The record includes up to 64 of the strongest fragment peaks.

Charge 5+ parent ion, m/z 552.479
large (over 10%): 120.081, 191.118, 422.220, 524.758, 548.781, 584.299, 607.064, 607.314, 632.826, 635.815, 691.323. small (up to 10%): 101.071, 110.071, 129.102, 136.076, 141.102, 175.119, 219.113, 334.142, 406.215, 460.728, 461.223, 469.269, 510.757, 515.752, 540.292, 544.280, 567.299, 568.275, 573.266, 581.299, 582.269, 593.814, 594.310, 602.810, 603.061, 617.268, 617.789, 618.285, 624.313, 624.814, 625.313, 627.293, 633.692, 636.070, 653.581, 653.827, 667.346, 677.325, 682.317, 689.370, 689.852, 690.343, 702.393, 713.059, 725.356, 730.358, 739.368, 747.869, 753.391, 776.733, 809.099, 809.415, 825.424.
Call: FADPAQRWHGSQLPAGLDRDAFFR (very high)
PTMs: none
Formula: C125H180N38O34
Monoisotopic mass: 2757.3524 Da
Intensity explained: 61%
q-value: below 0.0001
Species: Akkermansia muciniphila
Measured neutral mass: 2757.359 Da
Order taken from the database: F1-A2, A5-H9, G10-S11, G16-D18, R19-D20, A21-F23
Explained peaks: 632.83 [y11 2+]; 120.08 [F immonium]; 584.30 [y10 2+]; 422.22 [y11 3+]; 691.32 [b12 2+]; 548.78 [y9 2+]; 191.12 [a2]; 753.39 [y13 2+]; 682.32 [b12-H2O 2+]; 627.29 [b11 2+]; 689.37 [y12 2+]; 219.11 [b2]; 747.87 [b13 2+]; 825.42 [y15 2+]; 625.31 [y11-NH3 2+ M+2]; 540.29 [y4]; 175.12 [y1]; 406.22 [y6 2+]; 624.81 [y11-NH3 2+ M+1]; 776.73 [y20 3+]; 618.29 [b11-H2O 2+]; 624.31 [y11-NH3 2+]; 101.07 [Q immonium]; 334.14 [b3]; 461.22 [b12 3+]; 110.07 [H immonium]; 690.34 [precursor 4+]

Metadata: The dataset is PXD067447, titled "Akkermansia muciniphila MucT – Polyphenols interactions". The sample material stems from Akkermansia muciniphila ATCC BAA-835. Digestion was done with trypsin. Measured on Orbitrap Exploris 480 (HCD).